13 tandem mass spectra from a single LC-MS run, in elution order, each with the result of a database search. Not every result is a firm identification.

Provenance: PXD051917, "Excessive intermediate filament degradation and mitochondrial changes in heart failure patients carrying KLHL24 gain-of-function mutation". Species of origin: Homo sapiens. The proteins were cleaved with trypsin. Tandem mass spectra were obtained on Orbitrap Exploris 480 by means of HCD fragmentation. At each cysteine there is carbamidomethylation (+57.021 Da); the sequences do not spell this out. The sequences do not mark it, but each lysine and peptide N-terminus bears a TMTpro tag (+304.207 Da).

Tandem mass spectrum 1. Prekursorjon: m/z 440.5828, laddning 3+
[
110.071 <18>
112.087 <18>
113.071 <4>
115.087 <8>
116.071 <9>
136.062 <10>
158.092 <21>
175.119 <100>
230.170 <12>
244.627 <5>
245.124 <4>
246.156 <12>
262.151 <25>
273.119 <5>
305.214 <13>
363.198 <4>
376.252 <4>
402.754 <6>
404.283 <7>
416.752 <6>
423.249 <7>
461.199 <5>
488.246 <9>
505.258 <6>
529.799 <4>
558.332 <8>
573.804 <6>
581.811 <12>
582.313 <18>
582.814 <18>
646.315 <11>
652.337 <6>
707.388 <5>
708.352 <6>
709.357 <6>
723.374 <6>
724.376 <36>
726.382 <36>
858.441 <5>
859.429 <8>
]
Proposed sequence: RNVSAPESR
Conf.: 0.99
Next best: none found
Elemental formula: C48[13C]7H95N17[15N]2O18 | Precursor mass error: -0.9 ppm | From protein: Large ribosomal subunit protein mL44 (MRPL44, Q9H9J2) | Location: 248-256 | Organism: Homo sapiens | Observed mass: 1318.727 Da | Residues the ladder does not order: N2-V3, S4-A5, P6-E7
Fragment ions:
112.087,imm. R-NH3
158.092,y1-NH3
175.119,y1
244.627,y4²⁺
245.124,y2-NH3
262.151,y2
305.214,intact tag
416.752,b5²⁺
488.246,y4
529.799,b7²⁺
558.332,b2-NH3
646.315,y6
859.429,y8

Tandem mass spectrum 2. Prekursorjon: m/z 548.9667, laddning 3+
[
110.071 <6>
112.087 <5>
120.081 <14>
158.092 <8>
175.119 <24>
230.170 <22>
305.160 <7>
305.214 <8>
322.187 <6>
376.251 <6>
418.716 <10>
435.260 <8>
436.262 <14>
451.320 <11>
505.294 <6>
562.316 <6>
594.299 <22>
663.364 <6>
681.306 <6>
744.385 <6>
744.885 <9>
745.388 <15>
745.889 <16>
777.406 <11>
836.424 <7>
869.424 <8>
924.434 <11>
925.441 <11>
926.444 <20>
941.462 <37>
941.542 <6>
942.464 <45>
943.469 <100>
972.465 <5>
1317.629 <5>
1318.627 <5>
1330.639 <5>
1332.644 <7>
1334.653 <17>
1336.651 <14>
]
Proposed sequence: RMEDETQK
Conf.: 0.90
Next best: none found
Elemental formula: C56[13C]14H119N15[15N]4O23S | Precursor mass error: -0.9 ppm | From protein: Phosphatidylinositol transfer protein beta isoform (PITPNB, P48739) | Location: 245-252 | Organism: Homo sapiens | Observed mass: 1643.878 Da | Residues the ladder does not order: R1-D4, E5-Q7
Fragment ions:
112.087,imm. R-NH3
305.214,intact tag
418.716,b4²⁺
451.320,y1
836.424,b4
Probably mixed in: AEGTNFR (2+, m/z 549.80): y1 175.119, y2 322.187, b2 505.294, b3 562.316, y5 594.299, b4 663.364, b5 777.406

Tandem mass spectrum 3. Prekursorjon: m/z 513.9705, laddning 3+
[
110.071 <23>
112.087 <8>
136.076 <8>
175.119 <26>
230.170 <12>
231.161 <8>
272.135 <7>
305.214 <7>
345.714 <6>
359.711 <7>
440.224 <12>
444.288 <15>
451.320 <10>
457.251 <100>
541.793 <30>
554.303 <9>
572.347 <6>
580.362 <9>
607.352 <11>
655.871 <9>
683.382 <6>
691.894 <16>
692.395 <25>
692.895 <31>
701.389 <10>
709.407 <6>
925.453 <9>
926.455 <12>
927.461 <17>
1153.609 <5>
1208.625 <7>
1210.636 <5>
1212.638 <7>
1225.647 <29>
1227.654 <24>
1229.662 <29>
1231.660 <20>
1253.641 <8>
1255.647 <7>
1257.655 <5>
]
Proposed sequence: RQELEEK
Conf.: 0.90
Next best: none found
Elemental formula: C54[13C]14H116N14[15N]4O21 | Precursor mass error: -1.1 ppm | Observed mass: 1538.890 Da | Residues the ladder does not order: Q2-E3
Fragment ions:
112.087,imm. R-NH3
231.161,b1²⁺
305.214,intact tag
359.711,b3²⁺
451.320,y1
572.347,b2-NH3
580.362,y2
701.389,b3-NH3
709.407,y3

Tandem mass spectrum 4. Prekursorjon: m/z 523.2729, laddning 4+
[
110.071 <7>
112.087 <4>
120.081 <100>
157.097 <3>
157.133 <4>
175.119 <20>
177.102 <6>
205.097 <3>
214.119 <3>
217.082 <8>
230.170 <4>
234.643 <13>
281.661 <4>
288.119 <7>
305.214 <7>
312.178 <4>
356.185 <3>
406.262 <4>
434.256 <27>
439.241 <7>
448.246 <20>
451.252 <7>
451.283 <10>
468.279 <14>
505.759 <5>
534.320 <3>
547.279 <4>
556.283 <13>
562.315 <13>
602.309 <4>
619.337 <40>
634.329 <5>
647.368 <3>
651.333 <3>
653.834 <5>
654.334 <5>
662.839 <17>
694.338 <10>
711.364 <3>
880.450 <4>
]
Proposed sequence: EQGFGGVTDAIGADHRR
Conf.: 0.99
Next best: none found
Elemental formula: C82[13C]7H141N27[15N]2O29 | Precursor mass error: -0.0 ppm | From protein: Dihydroorotate dehydrogenase (quinone), mitochondrial (DHODH, Q02127) | Location: 379-395 | Organism: Homo sapiens | Observed mass: 2089.062 Da | Residues the ladder does not order: A10-I11, G12-D14, H15-R16
Fragment ions:
110.071,imm. H
112.087,imm. R-NH3
120.081,imm. F
157.097,internal GV
175.119,y1
177.102,internal GF-CO
205.097,internal GF
214.119,internal GGV
217.082,internal TD
234.643,y3²⁺
288.119,internal TDA
305.214,intact tag
356.185,y6²⁺
406.262,a1
434.256,b1
439.241,y8-H2O²⁺
448.246,y8²⁺
451.252,y3-NH3
468.279,y3
505.759,y9²⁺
534.320,a2
547.279,y10-H2O²⁺
556.283,y10²⁺
562.315,b2
602.309,b3-NH3
619.337,b3
634.329,y12²⁺
653.834,y13-H2O²⁺
654.334,y13-H2O²⁺ 13C
662.839,y13²⁺
694.338,y6-NH3
711.364,y6
880.450,b6

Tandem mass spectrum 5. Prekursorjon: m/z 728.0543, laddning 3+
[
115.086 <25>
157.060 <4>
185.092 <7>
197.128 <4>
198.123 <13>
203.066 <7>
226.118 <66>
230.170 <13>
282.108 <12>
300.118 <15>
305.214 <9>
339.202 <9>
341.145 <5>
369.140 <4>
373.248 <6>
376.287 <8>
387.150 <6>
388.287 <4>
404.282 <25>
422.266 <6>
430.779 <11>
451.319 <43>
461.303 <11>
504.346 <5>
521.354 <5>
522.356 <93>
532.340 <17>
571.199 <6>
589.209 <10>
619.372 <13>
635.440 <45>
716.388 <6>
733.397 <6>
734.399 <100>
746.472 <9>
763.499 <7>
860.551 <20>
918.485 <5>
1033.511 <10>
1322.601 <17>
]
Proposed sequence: VGASDPSDSSDPQIAK
Conf.: 0.99
Next best: none found
Elemental formula: C80[13C]14H154N20[15N]4O34 | Precursor mass error: +0.0 ppm | From protein: Titin (TTN, Q8WZ42) | Location: 27090-27105 | Organism: Homo sapiens | Observed mass: 2181.141 Da | Residues the ladder does not order: P6-S7, S9-D11
Fragment ions:
185.092,internal PS
198.123,internal PQ-CO
203.066,internal SD
226.118,internal PQ
282.108,internal SDP-H2O
300.118,internal SDP
305.214,intact tag
339.202,internal PQI
341.145,internal DPQ
376.287,a1
387.150,internal SDPS
404.282,b1
422.266,y5-NH3²⁺
430.779,y5²⁺
451.319,y1
461.303,b2
504.346,a3
522.356,y2
532.340,b3
589.209,internal PSDSSD
619.372,b4
635.440,y3
716.388,b5-H2O
734.399,b5
746.472,y4-NH3
763.499,y4
860.551,y5
918.485,b7
1033.511,b8
1322.601,b11

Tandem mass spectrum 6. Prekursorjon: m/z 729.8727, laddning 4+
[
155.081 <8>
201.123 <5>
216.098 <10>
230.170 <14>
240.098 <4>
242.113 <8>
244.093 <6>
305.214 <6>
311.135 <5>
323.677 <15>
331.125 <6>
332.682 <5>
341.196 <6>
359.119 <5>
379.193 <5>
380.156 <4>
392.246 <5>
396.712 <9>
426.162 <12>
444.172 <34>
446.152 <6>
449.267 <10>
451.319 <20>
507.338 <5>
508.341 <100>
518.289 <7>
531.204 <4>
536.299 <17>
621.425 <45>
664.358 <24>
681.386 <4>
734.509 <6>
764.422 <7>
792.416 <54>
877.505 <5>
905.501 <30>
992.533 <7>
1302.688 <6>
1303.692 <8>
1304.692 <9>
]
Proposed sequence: SGSQQISQDDQSSSPGSSDILGK
Conf.: 0.99
Next best: none found
Elemental formula: C107[13C]14H200N30[15N]4O48 | Precursor mass error: +0.4 ppm | From protein: Unconventional myosin-XVIIIb (MYO18B, Q8IUG5) | Location: 85-107 | Organism: Homo sapiens | Observed mass: 2915.462 Da | Residues the ladder does not order: Q8-D19
Fragment ions:
155.081,internal PG
201.123,internal IS
216.098,internal SQ
242.113,internal SPG
244.093,internal QD
305.214,intact tag
331.125,internal SQD
359.119,internal QDD
392.246,b1
444.172,internal PGSSD
446.152,internal SQDD
449.267,b2
451.319,y1
508.341,y2
518.289,b3-H2O
536.299,b3
621.425,y3
664.358,b4
734.509,y4
764.422,a5
792.416,b5
877.505,a6
905.501,b6
992.533,b7

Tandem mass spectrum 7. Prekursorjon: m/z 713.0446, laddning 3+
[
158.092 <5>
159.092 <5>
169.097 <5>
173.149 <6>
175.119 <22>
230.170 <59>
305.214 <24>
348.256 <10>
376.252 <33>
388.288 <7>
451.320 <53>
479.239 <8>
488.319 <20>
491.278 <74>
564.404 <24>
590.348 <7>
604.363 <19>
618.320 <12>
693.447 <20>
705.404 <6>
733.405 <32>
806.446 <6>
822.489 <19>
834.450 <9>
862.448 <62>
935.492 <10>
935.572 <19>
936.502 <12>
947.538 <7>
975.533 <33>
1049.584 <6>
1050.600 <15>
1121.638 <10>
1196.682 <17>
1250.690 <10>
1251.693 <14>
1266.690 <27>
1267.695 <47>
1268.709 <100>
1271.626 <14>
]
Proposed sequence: HSAENNWIEEATK
Conf.: 0.60
Next best: none found
Observed mass: 2136.112 Da
Fragment ions:
159.092,imm. W
305.214,intact tag
451.320,y1
479.239,b6²⁺
Probably mixed in: ADIEEIK (2+, m/z 713.43): b2 491.278, y2 564.404, b3 604.363, y3 693.447, b4 733.405, y4 822.489, b5 862.448, y5 935.572, b6 975.533, y6 1050.600

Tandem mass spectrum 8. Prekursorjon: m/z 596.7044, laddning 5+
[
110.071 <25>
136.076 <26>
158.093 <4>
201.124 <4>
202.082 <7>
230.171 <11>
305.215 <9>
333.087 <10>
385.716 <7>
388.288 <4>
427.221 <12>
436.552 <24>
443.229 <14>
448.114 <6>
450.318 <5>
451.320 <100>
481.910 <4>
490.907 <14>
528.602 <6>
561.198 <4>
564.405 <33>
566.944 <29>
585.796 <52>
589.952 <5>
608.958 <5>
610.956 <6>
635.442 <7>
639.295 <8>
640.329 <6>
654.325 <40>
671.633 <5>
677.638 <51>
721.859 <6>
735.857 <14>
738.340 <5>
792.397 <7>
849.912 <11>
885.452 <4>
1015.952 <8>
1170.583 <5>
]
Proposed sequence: RGHDDLGDHYLDCGDLSNALK
Conf.: 0.99
Next best: none found
Elemental formula: C114[13C]14H201N33[15N]4O42S | Precursor mass error: +1.8 ppm | From protein: COP9 signalosome complex subunit 1 (GPS1, Q13098) | Location: 163-183 | Organism: Homo sapiens | Observed mass: 2978.486 Da | Residues the ladder does not order: R1-D4, L6-D8, C13-G14, L16-N18
Fragment ions:
110.071,imm. H
136.076,imm. Y
201.124,internal LS
202.082,internal SN
305.215,intact tag
333.087,internal DCG
385.716,b4²⁺
436.552,b9³⁺
443.229,b5²⁺
448.114,internal DCGD
451.320,y1
490.907,b10³⁺
528.602,b11³⁺
564.405,y2
566.944,b12³⁺
585.796,b8²⁺
635.442,y3
639.295,b14³⁺
654.325,b9²⁺
677.638,b15³⁺
735.857,b10²⁺
792.397,b11²⁺
849.912,b12²⁺
885.452,b5
1015.952,b15²⁺
1170.583,b8

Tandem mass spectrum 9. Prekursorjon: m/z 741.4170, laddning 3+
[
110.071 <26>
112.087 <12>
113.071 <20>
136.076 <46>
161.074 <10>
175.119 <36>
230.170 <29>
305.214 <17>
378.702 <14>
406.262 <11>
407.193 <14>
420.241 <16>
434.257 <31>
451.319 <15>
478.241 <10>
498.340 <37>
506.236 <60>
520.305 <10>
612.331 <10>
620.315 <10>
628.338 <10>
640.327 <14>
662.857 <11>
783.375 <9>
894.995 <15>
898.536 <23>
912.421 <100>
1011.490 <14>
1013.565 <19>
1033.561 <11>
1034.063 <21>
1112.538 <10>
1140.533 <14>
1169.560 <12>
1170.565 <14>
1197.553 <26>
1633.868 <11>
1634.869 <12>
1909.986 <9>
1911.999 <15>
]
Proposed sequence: EPMKDDITGEPLIR
Conf.: 0.90
Next best: none found
Elemental formula: C85[13C]14H166N20[15N]4O30S | Precursor mass error: +0.8 ppm | From protein: Adenylate kinase 2, mitochondrial (AK2, P54819) | Location: 161-174 | Organism: Homo sapiens | Observed mass: 2221.229 Da | Residues the ladder does not order: P2-D5, I7-E10, P11-I13
Fragment ions:
112.087,imm. R-NH3
175.119,y1
305.214,intact tag
406.262,a1
434.257,b1
498.340,y4
662.857,b6²⁺
894.995,y13²⁺
898.536,y8
1013.565,y9

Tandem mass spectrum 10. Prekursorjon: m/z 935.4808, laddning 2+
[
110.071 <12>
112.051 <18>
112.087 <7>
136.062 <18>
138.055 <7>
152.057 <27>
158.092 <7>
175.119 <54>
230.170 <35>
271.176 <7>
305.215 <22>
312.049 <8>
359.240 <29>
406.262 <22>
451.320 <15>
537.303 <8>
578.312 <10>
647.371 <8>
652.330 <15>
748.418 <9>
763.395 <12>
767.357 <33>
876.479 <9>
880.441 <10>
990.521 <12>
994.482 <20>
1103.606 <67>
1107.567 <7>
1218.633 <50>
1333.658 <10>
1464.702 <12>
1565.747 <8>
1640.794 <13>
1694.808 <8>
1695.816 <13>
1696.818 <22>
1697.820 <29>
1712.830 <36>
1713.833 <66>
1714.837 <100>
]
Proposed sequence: TMDDLNLSTSEALR
Conf.: 0.99
Next best: none found
Elemental formula: C71[13C]7H133N19[15N]2O29S | Precursor mass error: -0.2 ppm | From protein: Diacylglycerol kinase alpha (DGKA, P23743) | Location: 354-367 | Organism: Homo sapiens | Observed mass: 1868.947 Da | Residues the ladder does not order: S8-E11, A12-L13
Fragment ions:
112.087,imm. R-NH3
158.092,y1-NH3
175.119,y1
271.176,y2-NH3
305.215,intact tag
359.240,y3
406.262,b1
537.303,b2
652.330,b3
763.395,y7
767.357,b4
876.479,y8
880.441,b5
990.521,y9
994.482,b6
1103.606,y10
1107.567,b7
1218.633,y11
1333.658,y12
1464.702,y13

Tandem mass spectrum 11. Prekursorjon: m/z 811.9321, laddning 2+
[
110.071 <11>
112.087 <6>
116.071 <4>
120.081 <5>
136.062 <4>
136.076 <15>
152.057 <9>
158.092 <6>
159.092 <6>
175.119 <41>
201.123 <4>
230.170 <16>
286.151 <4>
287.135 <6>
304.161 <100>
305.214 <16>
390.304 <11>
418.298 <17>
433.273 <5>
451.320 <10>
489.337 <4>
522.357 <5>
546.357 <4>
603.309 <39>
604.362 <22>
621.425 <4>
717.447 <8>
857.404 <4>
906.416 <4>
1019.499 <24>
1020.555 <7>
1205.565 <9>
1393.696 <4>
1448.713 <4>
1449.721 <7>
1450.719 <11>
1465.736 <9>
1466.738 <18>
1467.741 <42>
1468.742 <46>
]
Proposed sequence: IADLTSDLADER
Conf.: 0.99
Next best: none found
Elemental formula: C62[13C]7H116N16[15N]2O26 | Precursor mass error: +0.8 ppm | From protein: Unconventional myosin-XVIIIb (MYO18B, Q8IUG5) | Location: 1439-1450 | Organism: Homo sapiens | Observed mass: 1621.850 Da | Residues the ladder does not order: T5-D7, L8-D10
Fragment ions:
112.087,imm. R-NH3
158.092,y1-NH3
175.119,y1
286.151,y2-H2O
287.135,y2-NH3
304.161,y2
305.214,intact tag
390.304,a1
418.298,b1
489.337,b2
603.309,y5
604.362,b3
717.447,b4
906.416,y8
1019.499,y9
1020.555,b7
1205.565,y11

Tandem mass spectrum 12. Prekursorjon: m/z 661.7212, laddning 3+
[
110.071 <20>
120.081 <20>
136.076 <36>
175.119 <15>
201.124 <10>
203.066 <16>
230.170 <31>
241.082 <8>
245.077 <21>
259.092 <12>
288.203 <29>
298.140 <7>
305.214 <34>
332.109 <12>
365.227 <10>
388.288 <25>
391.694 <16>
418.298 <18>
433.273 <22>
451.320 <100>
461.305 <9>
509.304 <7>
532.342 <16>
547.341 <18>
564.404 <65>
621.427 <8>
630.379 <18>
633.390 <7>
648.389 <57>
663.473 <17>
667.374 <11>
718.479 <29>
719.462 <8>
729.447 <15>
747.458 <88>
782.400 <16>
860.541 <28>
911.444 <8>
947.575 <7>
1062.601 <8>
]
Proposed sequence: IETVISDEEVIK
Conf.: 0.99
Next best: none found
Elemental formula: C76[13C]14H153N15[15N]4O29 | Precursor mass error: -0.8 ppm | From protein: Nucleolar protein 11 (NOL11, Q9H8H0) | Location: 143-154 | Organism: Homo sapiens | Observed mass: 1982.142 Da | Residues the ladder does not order: none
Fragment ions:
201.124,internal TV
203.066,internal SD
241.082,internal EE-H2O
245.077,internal DE
259.092,internal EE
305.214,intact tag
332.109,internal SDE
418.298,b1
451.320,y1
547.341,b2
564.404,y2
630.379,b3-H2O
648.389,b3
663.473,y3
719.462,a4
729.447,b4-H2O
747.458,b4
860.541,b5
947.575,b6
1062.601,b7

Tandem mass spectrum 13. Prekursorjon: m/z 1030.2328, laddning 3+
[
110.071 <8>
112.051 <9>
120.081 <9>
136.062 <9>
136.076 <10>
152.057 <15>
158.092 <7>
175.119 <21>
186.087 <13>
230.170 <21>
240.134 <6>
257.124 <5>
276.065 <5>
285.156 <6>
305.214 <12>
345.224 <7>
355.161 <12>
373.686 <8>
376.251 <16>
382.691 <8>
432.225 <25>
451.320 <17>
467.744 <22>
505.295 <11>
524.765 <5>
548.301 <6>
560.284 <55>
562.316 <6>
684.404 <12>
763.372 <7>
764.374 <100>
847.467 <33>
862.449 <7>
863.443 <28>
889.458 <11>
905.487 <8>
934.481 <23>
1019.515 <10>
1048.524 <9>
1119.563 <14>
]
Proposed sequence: QDLEQPDRVDMLQEPLLEALK
Conf.: 0.60
Next best: none found
Observed mass: 3087.677 Da
Fragment ions:
305.214,intact tag
451.320,y1
548.301,b2